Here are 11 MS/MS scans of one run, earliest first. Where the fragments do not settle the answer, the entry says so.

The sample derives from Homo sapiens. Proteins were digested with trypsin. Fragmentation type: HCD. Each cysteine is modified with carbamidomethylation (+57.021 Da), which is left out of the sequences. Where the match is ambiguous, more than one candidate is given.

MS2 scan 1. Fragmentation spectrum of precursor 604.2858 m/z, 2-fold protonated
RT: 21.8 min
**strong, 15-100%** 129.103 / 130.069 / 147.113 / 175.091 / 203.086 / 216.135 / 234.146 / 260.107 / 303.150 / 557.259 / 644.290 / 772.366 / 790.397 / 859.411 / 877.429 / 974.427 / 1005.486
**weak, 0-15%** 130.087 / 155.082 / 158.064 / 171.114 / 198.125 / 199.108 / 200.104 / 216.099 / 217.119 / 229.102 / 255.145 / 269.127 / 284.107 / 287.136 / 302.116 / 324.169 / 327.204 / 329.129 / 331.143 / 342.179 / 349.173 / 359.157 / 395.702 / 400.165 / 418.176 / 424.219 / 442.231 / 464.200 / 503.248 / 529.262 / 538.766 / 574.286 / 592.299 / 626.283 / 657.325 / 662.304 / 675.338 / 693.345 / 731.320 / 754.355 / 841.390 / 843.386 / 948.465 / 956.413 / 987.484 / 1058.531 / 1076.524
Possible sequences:
- MAGASPTKDDSK: high, 99%
Modifications: none
Mass error: +1.7 ppm
Fragment annotation: 129.103 (y(1)-H2O) | 130.087 (y(1)-NH3) | 147.113 (y(1)) | 171.114 (int(PT-CO)) | 175.091 (a(2)) | 199.108 (int(PT)) | 200.104 (int(AGA)) | 203.086 (b(2)) | 216.099 (int(GAS)) | 216.135 (y(2)-H2O) | 217.119 (y(2)-NH3) | 234.146 (y(2)) | 260.107 (b(3)) | 287.136 (int(AGAS)) | 303.150 (a(4)) | 327.204 (int(PTK)) | 331.143 (b(4)) | 349.173 (y(3)) | 359.157 (int(KDD)) | 395.702 (y(7) 2+) | 400.165 (b(5)-H2O) | 418.176 (b(5)) | 442.231 (int(PTKD)) | 464.200 (y(4)) | 503.248 (y(10) 2+) | 538.766 (y(11) 2+) | 557.259 (int(PTKDD)) | 574.286 (y(5)-H2O) | 592.299 (y(5)) | 644.290 (int(PTKDDS)) | 675.338 (y(6)-H2O) | 693.345 (y(6)) | 790.397 (y(7)) | 841.390 (b(9)-H2O) | 877.429 (y(8)) | 948.465 (y(9)) | 956.413 (b(10)-H2O) | 974.427 (b(10)) | 987.484 (y(10)-H2O) | 1005.486 (y(10)) | 1076.524 (y(11))

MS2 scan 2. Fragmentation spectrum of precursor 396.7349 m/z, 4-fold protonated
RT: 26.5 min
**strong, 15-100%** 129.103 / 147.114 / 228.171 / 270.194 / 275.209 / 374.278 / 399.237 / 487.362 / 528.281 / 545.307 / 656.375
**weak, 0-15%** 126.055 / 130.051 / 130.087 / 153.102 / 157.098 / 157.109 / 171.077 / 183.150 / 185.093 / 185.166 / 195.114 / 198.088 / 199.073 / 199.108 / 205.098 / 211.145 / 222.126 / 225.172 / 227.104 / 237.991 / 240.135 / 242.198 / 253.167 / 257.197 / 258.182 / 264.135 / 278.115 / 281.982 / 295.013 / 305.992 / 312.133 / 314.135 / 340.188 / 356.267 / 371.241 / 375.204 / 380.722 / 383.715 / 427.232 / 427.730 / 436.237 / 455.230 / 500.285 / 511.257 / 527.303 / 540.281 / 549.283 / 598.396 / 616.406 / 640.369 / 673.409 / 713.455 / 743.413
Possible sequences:
- RLEEKQSPELVKK: high, 99%
Modifications: none
Mass error: +3.9 ppm
Fragment annotation: 129.103 (y(1)-H2O) | 130.087 (y(1)-NH3) | 147.114 (y(1)) | 157.098 (int(SP-CO)) | 185.093 (int(SP)) | 199.108 (int(PE-CO)) | 227.104 (int(PE)) | 228.171 (int(VK)) | 242.198 (a(2)) | 253.167 (b(2)-NH3) | 257.197 (y(2)-H2O) | 258.182 (y(2)-NH3) | 270.194 (b(2)) | 275.209 (y(2)) | 314.135 (int(SPE)) | 340.188 (int(PEL)) | 356.267 (y(3)-H2O) | 371.241 (a(3)) | 374.278 (y(3)) | 383.715 (b(6)-H2O 2+) | 399.237 (b(3)) | 427.232 (b(7)-H2O 2+) | 436.237 (b(7) 2+) | 487.362 (y(4)) | 500.285 (a(4)) | 511.257 (b(4)-NH3) | 528.281 (b(4)) | 540.281 (b(9)-H2O 2+) | 549.283 (b(9) 2+) | 598.396 (y(5)-H2O) | 616.406 (y(5)) | 656.375 (b(5)) | 713.455 (y(6))

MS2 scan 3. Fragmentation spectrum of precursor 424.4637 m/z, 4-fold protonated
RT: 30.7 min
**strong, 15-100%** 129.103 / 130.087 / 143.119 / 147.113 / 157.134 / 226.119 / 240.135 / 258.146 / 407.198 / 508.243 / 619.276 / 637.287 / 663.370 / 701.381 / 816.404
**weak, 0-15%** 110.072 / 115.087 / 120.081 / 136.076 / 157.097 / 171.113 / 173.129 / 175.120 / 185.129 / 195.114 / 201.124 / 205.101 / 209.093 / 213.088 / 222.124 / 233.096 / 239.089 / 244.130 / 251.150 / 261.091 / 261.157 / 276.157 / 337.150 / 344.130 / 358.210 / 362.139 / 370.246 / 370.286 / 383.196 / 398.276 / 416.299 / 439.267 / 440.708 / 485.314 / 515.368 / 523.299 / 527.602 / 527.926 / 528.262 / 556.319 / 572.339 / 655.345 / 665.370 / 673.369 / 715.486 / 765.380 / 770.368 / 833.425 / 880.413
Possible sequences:
- [Carbamyl]-LGGKLSSEDKETMEK: high, 99%
Modifications: carbamylation on the N-terminus
Mass error: +3.8 ppm
Fragment annotation: 129.103 (a(1)) | 130.087 (y(1)-NH3) | 147.113 (y(1)) | 157.097 (b(1)) | 173.129 (int(LS-CO)) | 201.124 (int(LS)) | 205.101 (int(TM-CO)) | 233.096 (int(TM)) | 244.130 (int(DK)) | 258.146 (y(2)-H2O) | 261.091 (int(ME)) | 276.157 (y(2)) | 337.150 (y(8) 3+) | 344.130 (int(ETM-H2O)) | 362.139 (int(ETM)) | 383.196 (y(6) 2+) | 407.198 (y(3)) | 440.708 (y(7) 2+) | 508.243 (y(4)) | 619.276 (y(5)-H2O) | 637.287 (y(5)) | 765.380 (y(6)) | 880.413 (y(7))

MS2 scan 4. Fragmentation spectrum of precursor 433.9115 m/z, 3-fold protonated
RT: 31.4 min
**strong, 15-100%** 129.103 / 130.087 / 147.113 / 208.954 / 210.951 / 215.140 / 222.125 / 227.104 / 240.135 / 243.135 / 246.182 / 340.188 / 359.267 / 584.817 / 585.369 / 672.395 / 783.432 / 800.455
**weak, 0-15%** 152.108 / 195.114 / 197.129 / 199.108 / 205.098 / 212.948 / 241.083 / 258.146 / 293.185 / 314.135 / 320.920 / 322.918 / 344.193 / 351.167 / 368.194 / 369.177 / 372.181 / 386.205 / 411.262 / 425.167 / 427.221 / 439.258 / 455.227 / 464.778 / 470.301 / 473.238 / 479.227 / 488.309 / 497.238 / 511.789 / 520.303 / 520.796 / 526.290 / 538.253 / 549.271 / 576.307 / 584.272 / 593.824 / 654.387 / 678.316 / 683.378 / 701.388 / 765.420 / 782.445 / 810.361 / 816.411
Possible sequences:
- LEEKQSPELVK: high, 99%
Modifications: none
Mass error: +3.4 ppm
Fragment annotation: 129.103 (y(1)-H2O) | 130.087 (y(1)-NH3) | 147.113 (y(1)) | 199.108 (int(PE-CO)) | 215.140 (a(2)) | 227.104 (int(PE)) | 240.135 (int(EK-H2O)) | 243.135 (b(2)) | 246.182 (y(2)) | 258.146 (int(EK)) | 293.185 (y(5) 2+) | 314.135 (int(SPE)) | 340.188 (int(PEL)) | 344.193 (int(KQS)) | 359.267 (y(3)) | 368.194 (int(EKQ-H2O)) | 372.181 (b(3)) | 386.205 (int(EKQ)) | 427.221 (int(SPEL)) | 439.258 (int(PELV)) | 464.778 (y(8) 2+) | 470.301 (y(4)-H2O) | 473.238 (int(EKQS)) | 488.309 (y(4)) | 584.817 (y(10)-H2O 2+) | 585.369 (y(5)) | 593.824 (y(10) 2+) | 654.387 (y(6)-H2O) | 672.395 (y(6)) | 782.445 (y(7)-H2O) | 783.432 (y(7)-NH3) | 800.455 (y(7))

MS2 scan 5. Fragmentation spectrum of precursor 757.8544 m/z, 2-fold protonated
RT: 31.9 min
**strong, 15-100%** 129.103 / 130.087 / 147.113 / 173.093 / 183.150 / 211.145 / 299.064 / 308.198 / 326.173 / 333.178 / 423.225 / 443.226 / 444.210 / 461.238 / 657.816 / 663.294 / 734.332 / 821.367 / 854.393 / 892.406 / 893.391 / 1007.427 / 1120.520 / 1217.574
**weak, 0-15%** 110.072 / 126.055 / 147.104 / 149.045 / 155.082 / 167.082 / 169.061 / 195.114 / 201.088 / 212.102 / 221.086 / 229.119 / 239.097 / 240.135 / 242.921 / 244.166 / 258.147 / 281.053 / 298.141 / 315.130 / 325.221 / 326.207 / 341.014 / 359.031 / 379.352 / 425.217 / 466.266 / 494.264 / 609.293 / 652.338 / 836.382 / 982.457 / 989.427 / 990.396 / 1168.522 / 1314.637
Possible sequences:
- AEPPLN[Deamidated]ASASDQGEK: high, 99%
Modifications: deamidation on N6
Mass error: +3.0 ppm
Fragment annotation: 129.103 (y(1)-H2O) | 130.087 (y(1)-NH3) | 147.113 (y(1)) | 173.093 (a(2)) | 183.150 (int(PL-CO)) | 195.114 (int(PP)) | 201.088 (b(2)) | 211.145 (int(PL)) | 229.119 (int(LN[Deamidated])) | 258.147 (y(2)-H2O) | 298.141 (b(3)) | 308.198 (int(PPL)) | 315.130 (int(QGE)) | 326.173 (int(PLN[Deamidated])) | 333.178 (y(3)) | 423.225 (int(PPLN[Deamidated])) | 443.226 (y(4)-H2O) | 444.210 (y(4)-NH3) | 461.238 (y(4)) | 494.264 (int(PPLN[Deamidated]A)) | 609.293 (y(12) 2+) | 657.816 (y(13) 2+) | 663.294 (y(6)) | 734.332 (y(7)) | 821.367 (y(8)) | 892.406 (y(9)) | 989.427 (y(10)-H2O) | 1007.427 (y(10)) | 1120.520 (y(11)) | 1217.574 (y(12))

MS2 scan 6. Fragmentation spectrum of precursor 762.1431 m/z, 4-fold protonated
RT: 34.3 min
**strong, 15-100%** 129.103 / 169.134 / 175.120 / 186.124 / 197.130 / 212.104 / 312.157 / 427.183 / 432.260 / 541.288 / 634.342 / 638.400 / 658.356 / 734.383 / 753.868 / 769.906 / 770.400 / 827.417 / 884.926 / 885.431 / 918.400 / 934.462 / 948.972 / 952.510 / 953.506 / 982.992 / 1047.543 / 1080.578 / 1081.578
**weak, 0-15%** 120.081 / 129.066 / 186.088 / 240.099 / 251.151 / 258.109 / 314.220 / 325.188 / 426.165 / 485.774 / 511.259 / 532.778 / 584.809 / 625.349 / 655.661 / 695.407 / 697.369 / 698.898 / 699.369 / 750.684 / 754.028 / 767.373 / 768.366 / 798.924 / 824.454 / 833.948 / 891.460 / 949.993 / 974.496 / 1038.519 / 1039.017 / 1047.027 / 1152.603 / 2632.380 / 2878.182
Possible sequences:
- KGKPNIGQEQPVDDAAEVPQREPEKER picked at isotope +1: medium, 75%
- KGKPNIGQ[Deamidated]EQPVDDAAEVPQREPEKER: very low, 10%
Fragment annotation for the leading candidate: 169.134 (int(PV-CO)) | 175.120 (y(1)) | 186.088 (int(GQ)) | 186.124 (b(2)) | 197.130 (int(PV)) | 212.104 (int(PN)) | 240.099 (int(QE-H2O)) | 258.109 (int(QE)) | 312.157 (int(PVD)) | 314.220 (b(3)) | 325.188 (int(PNI)) | 427.183 (int(PVDD)) | 432.260 (y(3)) | 584.809 (y(9) 2+) | 634.342 (y(10) 2+) | 638.400 (b(6)) | 655.661 (y(17) 3+) | 658.356 (y(5)) | 734.383 (y(12) 2+) | 769.906 (y(13) 2+) | 827.417 (y(14) 2+) | 884.926 (y(15) 2+) | 885.431 (y(15) 2+ 13C) | 934.462 (y(16) 2+) | 952.510 (b(9)) | 953.506 (b(9) 13C) | 982.992 (y(17) 2+) | 1038.519 (y(18)-NH3 2+) | 1039.017 (y(18)-NH3 2+ 13C) | 1047.027 (y(18) 2+) | 1080.578 (b(10)) | 1081.578 (b(10) 13C)

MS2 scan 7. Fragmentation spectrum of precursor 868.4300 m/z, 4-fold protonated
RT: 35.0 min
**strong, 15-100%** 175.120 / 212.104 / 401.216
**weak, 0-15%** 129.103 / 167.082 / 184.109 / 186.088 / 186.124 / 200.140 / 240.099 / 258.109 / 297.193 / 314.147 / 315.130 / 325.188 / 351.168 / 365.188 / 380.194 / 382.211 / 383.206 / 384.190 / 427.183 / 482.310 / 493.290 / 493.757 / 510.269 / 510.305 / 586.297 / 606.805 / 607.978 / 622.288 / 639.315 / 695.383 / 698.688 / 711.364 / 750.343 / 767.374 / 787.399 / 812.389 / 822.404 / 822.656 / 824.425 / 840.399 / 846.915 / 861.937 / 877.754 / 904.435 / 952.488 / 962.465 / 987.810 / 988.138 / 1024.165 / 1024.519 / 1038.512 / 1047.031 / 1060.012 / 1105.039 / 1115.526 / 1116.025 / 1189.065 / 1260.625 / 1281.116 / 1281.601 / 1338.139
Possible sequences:
- GKPNIGQEQPVDDAAEVPQREPEKERGDPER: fairly high, 90%
Modifications: none
Mass error: +2.5 ppm
Fragment annotation: 175.120 (y(1)) | 184.109 (int(PN-CO)) | 186.088 (int(GQ)) | 186.124 (b(2)) | 212.104 (int(PN)) | 240.099 (int(QE-H2O)) | 258.109 (int(QE)) | 315.130 (int(GQE)) | 325.188 (int(PNI)) | 365.188 (y(6) 2+) | 380.194 (b(4)-NH3) | 382.211 (int(PNIG)) | 383.206 (y(3)-H2O) | 384.190 (y(3)-NH3) | 401.216 (y(3)) | 427.183 (int(PVDD)) | 482.310 (a(5)) | 493.757 (y(8) 2+) | 510.269 (int(PNIGQ)) | 510.305 (b(5)) | 606.805 (y(10) 2+) | 607.978 (y(15) 3+) | 639.315 (int(PNIGQE)) | 695.383 (b(7)) | 711.364 (y(6)-H2O) | 824.425 (b(8)) | 840.399 (y(22) 3+) | 861.937 (y(14) 2+) | 952.488 (b(9)) | 987.810 (y(26) 3+) | 988.138 (y(26) 3+ 13C) | 1024.165 (b(28) 3+) | 1038.512 (y(18)-NH3 2+) | 1047.031 (y(18) 2+) | 1115.526 (y(9))

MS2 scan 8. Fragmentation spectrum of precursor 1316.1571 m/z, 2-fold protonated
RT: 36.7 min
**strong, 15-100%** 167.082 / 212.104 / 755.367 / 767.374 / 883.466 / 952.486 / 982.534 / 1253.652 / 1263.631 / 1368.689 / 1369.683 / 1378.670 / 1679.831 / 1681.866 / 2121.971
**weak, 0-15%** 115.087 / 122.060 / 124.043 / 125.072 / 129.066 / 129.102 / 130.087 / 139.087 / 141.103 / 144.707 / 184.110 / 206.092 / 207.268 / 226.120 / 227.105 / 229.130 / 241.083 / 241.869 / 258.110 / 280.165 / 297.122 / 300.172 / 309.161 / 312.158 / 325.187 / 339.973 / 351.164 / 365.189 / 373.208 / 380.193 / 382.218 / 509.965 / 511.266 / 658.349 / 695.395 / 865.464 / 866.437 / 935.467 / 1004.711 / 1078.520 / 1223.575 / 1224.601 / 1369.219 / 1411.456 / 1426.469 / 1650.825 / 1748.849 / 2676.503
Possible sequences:
- GKPNIGQEQPVDDAAEVPQREPEK: fairly high, 90%
Modifications: none
Mass error: +2.3 ppm
Fragment annotation: 129.102 (y(1)-H2O) | 130.087 (y(1)-NH3) | 184.110 (int(PN-CO)) | 212.104 (int(PN)) | 226.120 (int(QP)) | 227.105 (int(EP)) | 258.110 (int(QE)) | 312.158 (int(PVD)) | 325.187 (int(PNI)) | 373.208 (y(3)) | 380.193 (b(4)-NH3) | 382.218 (int(PQR)) | 511.266 (int(PQRE)) | 658.349 (y(5)) | 695.395 (b(7)) | 865.464 (y(7)-H2O) | 866.437 (y(7)-NH3) | 883.466 (y(7)) | 935.467 (b(9)-NH3) | 952.486 (b(9)) | 982.534 (y(8)) | 1223.575 (y(22) 2+) | 1253.652 (y(11)) | 1263.631 (b(12)) | 1368.689 (y(12)) | 1369.683 (y(12) 13C) | 1378.670 (b(13)) | 1679.831 (y(15)) | 1748.849 (b(17)) | 2121.971 (y(19))

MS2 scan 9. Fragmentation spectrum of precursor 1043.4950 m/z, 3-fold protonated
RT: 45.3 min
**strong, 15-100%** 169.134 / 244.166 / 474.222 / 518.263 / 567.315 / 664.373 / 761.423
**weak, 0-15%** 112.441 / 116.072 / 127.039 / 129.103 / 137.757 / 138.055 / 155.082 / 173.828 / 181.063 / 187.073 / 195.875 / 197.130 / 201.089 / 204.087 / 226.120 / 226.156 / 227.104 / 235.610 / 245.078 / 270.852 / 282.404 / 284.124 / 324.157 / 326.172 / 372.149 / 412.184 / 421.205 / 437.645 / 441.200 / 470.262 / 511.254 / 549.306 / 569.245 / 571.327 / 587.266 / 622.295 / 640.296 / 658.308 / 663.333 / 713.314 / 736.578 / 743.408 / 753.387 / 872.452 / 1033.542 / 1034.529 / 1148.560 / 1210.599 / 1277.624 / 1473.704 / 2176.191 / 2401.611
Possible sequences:
- DEPGEQVELKEEAEAPVEDGSQPPPPEPK picked at isotope +1: fairly high, 90%
Modifications: none
Fragment annotation: 129.103 (y(1)-H2O) | 155.082 (int(PG)) | 169.134 (int(PV-CO)) | 187.073 (int(GE)) | 197.130 (int(PV)) | 201.089 (int(EA)) | 226.120 (int(QP)) | 226.156 (y(2)-H2O) | 227.104 (int(EP)) | 244.166 (y(2)) | 245.078 (b(2)) | 284.124 (int(EPG)) | 324.157 (int(PPE)) | 326.172 (int(PVE)) | 412.184 (int(PGEQ)) | 441.200 (int(PVED)) | 470.262 (y(4)) | 511.254 (int(PGEQV)) | 518.263 (int(PPPPE)) | 549.306 (y(5)-H2O) | 567.315 (y(5)) | 640.296 (int(PGEQVE)) | 664.373 (y(6)) | 743.408 (y(7)-H2O) | 761.423 (y(7)) | 872.452 (y(8)-NH3) | 1033.542 (y(10)) | 1148.560 (y(11)) | 1277.624 (y(12))

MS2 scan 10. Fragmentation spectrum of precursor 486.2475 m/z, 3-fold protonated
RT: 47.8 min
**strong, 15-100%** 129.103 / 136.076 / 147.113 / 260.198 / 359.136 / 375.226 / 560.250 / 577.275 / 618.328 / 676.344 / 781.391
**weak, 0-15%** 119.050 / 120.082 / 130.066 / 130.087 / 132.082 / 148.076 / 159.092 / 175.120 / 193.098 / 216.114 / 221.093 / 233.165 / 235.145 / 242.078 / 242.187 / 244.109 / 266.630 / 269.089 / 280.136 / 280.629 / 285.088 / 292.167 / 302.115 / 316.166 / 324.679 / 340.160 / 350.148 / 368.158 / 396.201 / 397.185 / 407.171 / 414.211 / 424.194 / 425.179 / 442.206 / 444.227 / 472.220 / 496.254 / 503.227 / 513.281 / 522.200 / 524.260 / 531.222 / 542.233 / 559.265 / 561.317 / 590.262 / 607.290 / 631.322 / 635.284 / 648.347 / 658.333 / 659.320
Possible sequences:
- YKGNGGVYGWDLK: high, 99%
Modifications: none
Mass error: +4.1 ppm
Fragment annotation: 129.103 (y(1)-H2O) | 130.087 (y(1)-NH3) | 136.076 (imm(Y)) | 147.113 (y(1)) | 159.092 (imm(W)) | 193.098 (int(YG-CO)) | 216.114 (int(GW-CO)) | 221.093 (int(YG)) | 242.187 (y(2)-H2O) | 244.109 (int(GW)) | 260.198 (y(2)) | 280.136 (b(6)-H2O 2+) | 280.629 (b(6)-NH3 2+) | 292.167 (b(2)) | 302.115 (int(WD)) | 359.136 (int(GWD)) | 375.226 (y(3)) | 407.171 (int(YGW)) | 472.220 (int(GWDL)) | 503.227 (b(5)-NH3) | 522.200 (int(YGWD)) | 559.265 (b(6)-H2O) | 560.250 (b(6)-NH3) | 577.275 (b(6)) | 590.262 (b(11)-H2O 2+) | 618.328 (y(5)) | 648.347 (a(7)) | 658.333 (b(7)-H2O) | 659.320 (b(7)-NH3) | 676.344 (b(7)) | 781.391 (y(6))

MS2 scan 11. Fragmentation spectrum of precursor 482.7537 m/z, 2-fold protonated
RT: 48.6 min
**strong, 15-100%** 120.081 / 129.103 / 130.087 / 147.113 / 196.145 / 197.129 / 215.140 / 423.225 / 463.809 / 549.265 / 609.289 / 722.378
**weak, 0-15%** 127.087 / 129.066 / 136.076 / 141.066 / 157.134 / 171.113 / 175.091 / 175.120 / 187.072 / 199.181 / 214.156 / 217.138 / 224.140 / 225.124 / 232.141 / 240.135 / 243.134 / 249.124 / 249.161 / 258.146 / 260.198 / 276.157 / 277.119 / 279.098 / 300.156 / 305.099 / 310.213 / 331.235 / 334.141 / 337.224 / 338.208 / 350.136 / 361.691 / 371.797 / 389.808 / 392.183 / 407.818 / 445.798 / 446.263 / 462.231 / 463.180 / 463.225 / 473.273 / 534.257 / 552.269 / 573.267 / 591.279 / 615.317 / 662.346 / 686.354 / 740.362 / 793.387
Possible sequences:
- Q[Deamidated]LLGEFEK: high, 99%
Modifications: deamidation on Q1
Mass error: +1.6 ppm
Fragment annotation: 120.081 (imm(F)) | 129.103 (y(1)-H2O) | 130.087 (y(1)-NH3) | 147.113 (y(1)) | 171.113 (int(LG)) | 187.072 (int(GE)) | 215.140 (a(2)) | 225.124 (b(2)-H2O) | 243.134 (b(2)) | 249.124 (int(EF-CO)) | 258.146 (y(2)-H2O) | 276.157 (y(2)) | 277.119 (int(EF)) | 300.156 (int(LGE)) | 334.141 (int(GEF)) | 338.208 (b(3)-H2O) | 361.691 (y(6) 2+) | 423.225 (y(3)) | 534.257 (y(4)-H2O) | 552.269 (y(4)) | 591.279 (y(5)-H2O) | 609.289 (y(5)) | 722.378 (y(6))